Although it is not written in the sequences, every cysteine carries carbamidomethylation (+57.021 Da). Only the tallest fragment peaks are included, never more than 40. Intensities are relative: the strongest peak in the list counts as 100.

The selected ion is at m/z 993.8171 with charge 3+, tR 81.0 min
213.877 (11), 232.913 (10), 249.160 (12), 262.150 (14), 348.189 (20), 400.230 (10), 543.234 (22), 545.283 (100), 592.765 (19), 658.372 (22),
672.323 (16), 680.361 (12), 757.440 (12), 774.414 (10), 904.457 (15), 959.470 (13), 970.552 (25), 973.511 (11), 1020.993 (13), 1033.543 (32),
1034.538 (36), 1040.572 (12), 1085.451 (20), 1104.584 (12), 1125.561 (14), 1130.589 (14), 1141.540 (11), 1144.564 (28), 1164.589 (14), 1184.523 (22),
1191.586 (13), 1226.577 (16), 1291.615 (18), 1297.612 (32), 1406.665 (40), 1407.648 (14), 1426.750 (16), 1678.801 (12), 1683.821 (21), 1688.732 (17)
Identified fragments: y2 +SR at 262.150 | y4 +PW at 545.283 | y5 +L at 658.372 | y6 +V at 757.440 | y8 +SE at 973.511 | y10 +GN at 1144.564 | y12 +DF at 1406.665 | b9 at 1085.451 | b9^2 at 543.234 | b10 +V at 1184.523 | b10^2 at 592.765 | b11 +L at 1297.612
Top candidate: NDRENQQAEVLYIDFGNSEVLPWSR
ID confidence: probable, 90%
Also possible: n/a
Precursor error: +4.6 ppm | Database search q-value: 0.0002 | Source protein: Probable endonuclease LCL3 (ASPBRDRAFT_124683, A0A1L9ULF2) | Residues: 725-749 | Taxon: Aspergillus brasiliensis | Neutral mass: 2978.429 Da | Order not fixed by the main ion series: N1-E9, Y12-I13, D14-F15, G16-N17, S18-E19, P22-W23, S24-R25

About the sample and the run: The sample is from Aspergillus brasiliensis CBS 101740. The sample: strain: CBS 101740; material: conidia; treatment: untreated control; dose: 0 J/cm2. Proteolysis: trypsin. The mass spectrometer used for acquisition was Q Exactive HF.